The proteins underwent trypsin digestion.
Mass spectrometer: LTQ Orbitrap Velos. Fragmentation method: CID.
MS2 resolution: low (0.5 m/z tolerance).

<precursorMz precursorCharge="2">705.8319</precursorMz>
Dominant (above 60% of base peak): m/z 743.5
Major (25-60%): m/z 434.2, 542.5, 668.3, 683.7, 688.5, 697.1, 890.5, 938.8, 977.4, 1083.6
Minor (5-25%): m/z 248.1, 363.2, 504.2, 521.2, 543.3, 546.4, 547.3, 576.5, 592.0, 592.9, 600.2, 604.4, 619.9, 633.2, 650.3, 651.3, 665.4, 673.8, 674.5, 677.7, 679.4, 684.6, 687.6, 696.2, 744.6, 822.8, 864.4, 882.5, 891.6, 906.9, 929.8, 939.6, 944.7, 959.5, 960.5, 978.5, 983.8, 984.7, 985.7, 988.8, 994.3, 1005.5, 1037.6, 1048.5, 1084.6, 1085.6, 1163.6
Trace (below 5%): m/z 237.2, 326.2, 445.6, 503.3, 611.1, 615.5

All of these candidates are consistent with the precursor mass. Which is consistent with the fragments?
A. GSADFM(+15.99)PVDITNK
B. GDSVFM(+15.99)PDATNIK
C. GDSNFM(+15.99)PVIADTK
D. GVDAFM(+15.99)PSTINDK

Answer: C
Matching the b and y ions to the spectrum gives 1 for A, 5 for B, 17 for C and 1 for D.

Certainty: high
Ions assigned: y2 (248.1), y3 (363.2), y4 (434.2), b5-H2O (503.3), b5-NH3 (504.2), b5 (521.2), y5 (547.3), y10++ (576.5), y11++ (619.9), b6-H2O (650.3), b6-NH3 (651.3), b6 (668.3), parent-H2O++ (697.1), y7 (743.5), y7 M+1 (744.6), b8 (864.4), y8 (890.5), y8 M+1 (891.6), b9-H2O (959.5), b9-NH3 (960.5), b9 (977.4), b9 M+1 (978.5), y9 (1037.6), b10 (1048.5), b11 (1163.6)